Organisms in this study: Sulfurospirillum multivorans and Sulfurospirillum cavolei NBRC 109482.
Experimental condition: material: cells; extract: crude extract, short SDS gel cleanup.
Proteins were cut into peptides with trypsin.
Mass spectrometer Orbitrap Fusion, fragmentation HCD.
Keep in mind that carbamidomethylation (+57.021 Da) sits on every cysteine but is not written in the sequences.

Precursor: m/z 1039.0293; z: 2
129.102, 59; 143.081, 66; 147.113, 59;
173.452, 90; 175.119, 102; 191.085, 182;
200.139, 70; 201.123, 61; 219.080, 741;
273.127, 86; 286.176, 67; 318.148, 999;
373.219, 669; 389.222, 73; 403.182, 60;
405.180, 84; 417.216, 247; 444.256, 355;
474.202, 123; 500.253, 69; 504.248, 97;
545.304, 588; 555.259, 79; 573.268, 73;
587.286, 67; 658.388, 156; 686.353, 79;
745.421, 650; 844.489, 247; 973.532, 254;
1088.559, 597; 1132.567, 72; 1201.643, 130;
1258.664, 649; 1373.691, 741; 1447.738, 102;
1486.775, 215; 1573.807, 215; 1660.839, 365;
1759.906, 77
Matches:
1. SMVVSSLDGLDEVSITAPTR 99%
Mods: none
Formula: C87H149N23O33S
Monoisotopic mass: 2076.0409 Da
Cleavages seen: 17 of 19
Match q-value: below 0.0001
Protein match: Anthranilate phosphoribosyltransferase (trpD, A0AA86ANM7)
Protein's organism: Sulfurospirillum multivorans
Fragment matches: [(175.119, "y1"), (373.219, "y3"), (444.256, "y4"), (545.304, "y5"), (658.388, "y6"), (745.421, "y7"), (844.489, "y8"), (973.532, "y9"), (1088.559, "y10"), (1201.643, "y11"), (1258.664, "y12"), (1373.691, "y13"), (1486.775, "y14"), (1573.807, "y15"), (1660.839, "y16"), (1759.906, "y17"), (219.080, "b2"), (318.148, "b3"), (417.216, "b4"), (504.248, "b5"), (573.268, "b6-H2O"), (686.353, "b7-H2O"), (191.085, "a2"), (389.222, "a4"), (201.123, "internal-SL"), (286.176, "internal-VVS"), (403.182, "internal-SSLD")]